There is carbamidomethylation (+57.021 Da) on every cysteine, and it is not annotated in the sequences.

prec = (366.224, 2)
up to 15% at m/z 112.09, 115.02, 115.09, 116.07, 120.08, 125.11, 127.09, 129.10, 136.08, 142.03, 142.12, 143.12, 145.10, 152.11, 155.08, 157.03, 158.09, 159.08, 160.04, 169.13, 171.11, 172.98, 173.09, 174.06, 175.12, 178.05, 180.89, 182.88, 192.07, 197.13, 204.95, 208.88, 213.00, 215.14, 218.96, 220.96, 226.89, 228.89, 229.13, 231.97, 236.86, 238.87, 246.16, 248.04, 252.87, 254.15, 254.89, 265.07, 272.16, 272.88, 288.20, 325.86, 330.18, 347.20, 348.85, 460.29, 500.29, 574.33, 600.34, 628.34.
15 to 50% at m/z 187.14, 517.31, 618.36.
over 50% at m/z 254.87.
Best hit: ITGLTAR
Reliability: 0.99
Theoretical neutral mass: 730.4337 Da
Explained intensity: 40%
Backbone bonds with an ion: 6 of 6
Protein match: Small ribosomal subunit protein bS18 (rpsR, Q31P66)
Observed mass: 730.433 Da
Order taken from the database: none
Annotated peaks: 175.12 = y1, 246.16 = y2, 347.20 = y3, 460.29 = y4, 517.31 = y5, 618.36 = y6, 215.14 = b2, 272.16 = b3, 158.09 = y1-NH3, 229.13 = y2-NH3, 330.18 = y3-NH3, 500.29 = y5-NH3, 600.34 = y6-H2O, 197.13 = b2-H2O, 254.15 = b3-H2O, 187.14 = a2, 112.09 = imm. R-NH3

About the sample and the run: Taxon: Synechococcus elongatus PCC 7942 = FACHB-805. Sample details: strain: PCC 7942; material: cells; genotype: sucrose export strain (CscB-SPS); extract: streptavidin-enriched biotinylated proteins; comparison: ManS-APEX2 bait versus parent strain without fusion. Digestion: trypsin. Analysis was carried out on Q Exactive. Fragment m/z values are singly charged equivalents where a charge could be assigned, and as recorded otherwise.